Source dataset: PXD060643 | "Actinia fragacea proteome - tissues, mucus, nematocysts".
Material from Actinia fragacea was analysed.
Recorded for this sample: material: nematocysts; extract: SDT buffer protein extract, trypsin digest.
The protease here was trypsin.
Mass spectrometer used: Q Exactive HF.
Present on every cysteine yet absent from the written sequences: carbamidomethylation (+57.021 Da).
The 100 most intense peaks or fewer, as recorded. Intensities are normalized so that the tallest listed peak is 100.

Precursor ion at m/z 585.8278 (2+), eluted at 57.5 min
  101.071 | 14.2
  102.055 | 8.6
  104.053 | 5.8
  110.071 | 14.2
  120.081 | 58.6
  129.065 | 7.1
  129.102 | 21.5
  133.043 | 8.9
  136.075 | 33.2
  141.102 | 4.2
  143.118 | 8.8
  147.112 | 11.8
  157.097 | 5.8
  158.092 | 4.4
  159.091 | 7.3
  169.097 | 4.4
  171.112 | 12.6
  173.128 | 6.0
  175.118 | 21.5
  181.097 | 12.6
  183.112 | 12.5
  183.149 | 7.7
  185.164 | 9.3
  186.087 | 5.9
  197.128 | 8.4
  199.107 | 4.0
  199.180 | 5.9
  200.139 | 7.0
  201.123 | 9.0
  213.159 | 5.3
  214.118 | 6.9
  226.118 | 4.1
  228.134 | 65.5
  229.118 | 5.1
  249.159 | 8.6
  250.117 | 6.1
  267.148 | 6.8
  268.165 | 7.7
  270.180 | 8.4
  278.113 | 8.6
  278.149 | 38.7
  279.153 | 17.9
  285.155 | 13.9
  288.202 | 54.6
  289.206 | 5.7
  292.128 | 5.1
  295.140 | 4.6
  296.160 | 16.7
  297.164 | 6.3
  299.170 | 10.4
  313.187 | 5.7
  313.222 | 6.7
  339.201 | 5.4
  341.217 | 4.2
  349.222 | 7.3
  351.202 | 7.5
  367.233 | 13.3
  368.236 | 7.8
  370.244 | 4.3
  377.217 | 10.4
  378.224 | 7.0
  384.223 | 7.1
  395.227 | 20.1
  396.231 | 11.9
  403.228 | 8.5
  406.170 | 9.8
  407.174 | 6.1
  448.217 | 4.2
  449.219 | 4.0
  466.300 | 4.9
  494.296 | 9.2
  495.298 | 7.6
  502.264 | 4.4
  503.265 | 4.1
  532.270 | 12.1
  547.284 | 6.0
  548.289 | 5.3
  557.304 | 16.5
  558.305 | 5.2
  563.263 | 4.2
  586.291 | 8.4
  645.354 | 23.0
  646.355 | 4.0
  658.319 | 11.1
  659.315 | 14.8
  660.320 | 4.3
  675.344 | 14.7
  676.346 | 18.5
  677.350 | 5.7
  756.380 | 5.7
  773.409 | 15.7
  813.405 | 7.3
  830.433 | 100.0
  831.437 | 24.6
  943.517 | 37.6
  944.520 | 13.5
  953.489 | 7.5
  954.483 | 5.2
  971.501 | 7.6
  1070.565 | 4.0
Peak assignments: y1+ (175.118), y2+ (288.202), y3+ (403.228), y4+ (532.270), y5+ (645.354), y6+ (773.409), y7+ (830.433), y8+ (943.517), b2+ (129.065), b3+ (228.134), b4+ (341.217), y1-NH3+ (158.092), y6-NH3+ (756.380), y7-NH3+ (813.405), a2+ (101.071), a3+ (200.139), a4+ (313.222), int(GVL) (270.180), int(LGQ) (299.170), imm. E (102.055), y2+ isotope (289.206), y5+ isotope (646.355), y7+ isotope (831.437), y8+ isotope (944.520)
Shortlist:
* AGVLGQLEDLR, probability 99%
PTMs: none
Chemical formula: C50H87N15O17
Calculated mass: 1169.6404 Da
Explained intensity: 39%
Backbone bonds with an ion: 9 of 10